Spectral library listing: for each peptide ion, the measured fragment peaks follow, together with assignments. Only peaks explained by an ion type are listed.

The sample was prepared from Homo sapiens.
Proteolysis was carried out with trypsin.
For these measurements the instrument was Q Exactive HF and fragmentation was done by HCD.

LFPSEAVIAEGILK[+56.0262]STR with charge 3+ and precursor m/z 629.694
660.405:100 <y5>
233.166:80 <a2>
175.119:79 <y1>
830.513:75 <y7>
547.320:67 <y4>
1030.594:63 <y9>
484.241:58 <internal PSEAV>
385.175:55 <internal PSEA>
363.200:50 <y3>
1143.666:49 <y10>
773.494:28 <y6>
261.160:23 <b2>
330.706:23 <y5^2>
314.134:22 <internal PSE>
296.124:22 <internal PSE-H2O>
597.329:21 <internal PSEAVI>
201.087:19 <internal EA>
187.072:19 <internal EG>
185.094:17 <internal PS>
Chance of being right: 90%